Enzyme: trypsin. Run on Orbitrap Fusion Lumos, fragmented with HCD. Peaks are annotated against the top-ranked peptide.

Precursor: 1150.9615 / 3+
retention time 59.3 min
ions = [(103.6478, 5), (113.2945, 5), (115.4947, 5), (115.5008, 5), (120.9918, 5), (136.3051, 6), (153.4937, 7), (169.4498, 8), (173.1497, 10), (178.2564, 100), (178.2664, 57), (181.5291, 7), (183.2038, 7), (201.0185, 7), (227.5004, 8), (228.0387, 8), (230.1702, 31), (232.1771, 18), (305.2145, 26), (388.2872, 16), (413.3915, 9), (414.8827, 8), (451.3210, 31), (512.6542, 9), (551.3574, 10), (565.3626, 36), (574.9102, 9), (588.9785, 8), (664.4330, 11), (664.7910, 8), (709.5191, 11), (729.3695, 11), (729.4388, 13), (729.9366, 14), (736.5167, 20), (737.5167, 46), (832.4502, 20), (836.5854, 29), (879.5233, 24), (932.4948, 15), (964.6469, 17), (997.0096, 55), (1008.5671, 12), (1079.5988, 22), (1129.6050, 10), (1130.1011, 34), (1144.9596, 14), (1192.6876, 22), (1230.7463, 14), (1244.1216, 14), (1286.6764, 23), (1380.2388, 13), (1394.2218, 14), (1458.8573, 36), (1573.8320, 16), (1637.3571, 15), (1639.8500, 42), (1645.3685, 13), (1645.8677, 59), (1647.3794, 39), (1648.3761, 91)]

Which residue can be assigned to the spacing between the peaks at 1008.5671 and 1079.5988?
Here the gap is 71.0317, a match for alanine (A) with its residue mass of 71.0371.

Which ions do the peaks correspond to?
451.3210 -> y1 +K[TMTpro], 565.3626 -> y2 +N, 664.4330 -> y3 +V, 879.5233 -> y5 +SQ, 1008.5671 -> y6 +E, 1079.5988 -> y7 +A, 1192.6876 -> y8 +I, 832.4502 -> y12^2+, 932.4948 -> y14^2+ +AE, 997.0096 -> y15^2+ +E, 1244.1216 -> y19^2+, 737.5167 -> b1 +[TMTpro]-K[TMTpro], 836.5854 -> b2 +V, 964.6469 -> b3 +Q, 551.3574 -> b4^2+ +H, 1230.7463 -> b5 +E, 1458.8573 -> b7 +LD, 729.9366 -> b7^2+, 1130.1011 -> b14^2+, 1286.6764 -> b17^2+ +IAE, 1394.2218 -> b19^2+ +SQ, 1645.8677 -> y12-18, 709.5191 -> a1, 1144.9596 -> parent-18^3+, 305.2145 -> whole tag

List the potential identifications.
[TMTpro]-K[TMTpro]VQHELDEAEERADIAESQVNK[TMTpro]
Reliability: 99%
Close rivals: -

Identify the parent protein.
Myosin-6 (Myh6, Q02566), residues 1900 to 1921; the same sequence is also encoded elsewhere (other genes: 1).

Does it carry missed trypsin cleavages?
2 (after K1 and R12).

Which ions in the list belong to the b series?
b1, b2, b3, b4, b5, b7, b14, b17 and b19.

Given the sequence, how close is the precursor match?
m/z calculated: 1150.9597. Resulting error: +1.6 ppm.